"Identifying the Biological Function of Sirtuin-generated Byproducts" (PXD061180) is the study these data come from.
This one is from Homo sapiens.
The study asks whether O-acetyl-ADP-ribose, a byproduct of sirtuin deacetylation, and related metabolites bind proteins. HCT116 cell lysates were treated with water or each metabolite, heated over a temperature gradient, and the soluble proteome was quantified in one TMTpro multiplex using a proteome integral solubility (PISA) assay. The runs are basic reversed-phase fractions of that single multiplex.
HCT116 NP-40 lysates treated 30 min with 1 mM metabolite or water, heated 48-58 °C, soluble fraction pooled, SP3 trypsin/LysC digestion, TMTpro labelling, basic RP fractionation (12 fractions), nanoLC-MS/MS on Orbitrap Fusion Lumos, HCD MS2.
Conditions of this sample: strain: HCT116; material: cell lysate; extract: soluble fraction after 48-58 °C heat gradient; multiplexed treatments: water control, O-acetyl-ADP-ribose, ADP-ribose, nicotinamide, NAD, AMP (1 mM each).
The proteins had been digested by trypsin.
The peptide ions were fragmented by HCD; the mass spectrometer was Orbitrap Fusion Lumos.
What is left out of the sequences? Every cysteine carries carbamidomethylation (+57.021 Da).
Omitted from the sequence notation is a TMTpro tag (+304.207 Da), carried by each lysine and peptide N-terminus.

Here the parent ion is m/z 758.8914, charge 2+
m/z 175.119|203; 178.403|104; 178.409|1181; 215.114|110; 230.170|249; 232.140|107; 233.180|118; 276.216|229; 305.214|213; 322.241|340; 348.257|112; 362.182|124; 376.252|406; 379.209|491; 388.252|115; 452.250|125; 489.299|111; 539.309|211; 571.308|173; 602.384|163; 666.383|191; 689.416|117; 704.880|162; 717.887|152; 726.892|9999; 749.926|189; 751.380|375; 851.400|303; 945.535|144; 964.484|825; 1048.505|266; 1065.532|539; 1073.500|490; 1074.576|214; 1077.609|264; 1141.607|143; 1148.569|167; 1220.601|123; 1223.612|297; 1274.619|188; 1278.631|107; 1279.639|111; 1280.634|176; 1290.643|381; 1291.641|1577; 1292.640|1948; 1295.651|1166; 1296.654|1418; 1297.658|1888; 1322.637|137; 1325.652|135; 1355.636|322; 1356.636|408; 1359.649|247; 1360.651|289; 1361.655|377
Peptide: M[+15.9949]TISQQEFGR (90%)
Formula: C58[13C]7H106N16[15N]2O21S
Theoretical neutral mass: 1515.7676 Da
Precursor mass error: +0.4 ppm
Backbone bonds with an ion: 6 of 9
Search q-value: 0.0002
Species: Homo sapiens
Neutral mass: 1515.768 Da
Order not shown by the fragments: S4-E7
Annotation: 175.119 is y1; 215.114 is y2-NH3; 232.140 is y2; 305.214 is intact tag; 362.182 is y3-NH3; 379.209 is y3; 452.250 is b1; 489.299 is b2-CH4SO; 602.384 is b3-CH4SO; 666.383 is b3; 689.416 is b4-CH4SO; 726.892 is precursor-CH4SO++; 851.400 is y7; 945.535 is b6-CH4SO; 964.484 is y8; 1048.505 is y9-NH3; 1065.532 is y9; 1074.576 is b7-CH4SO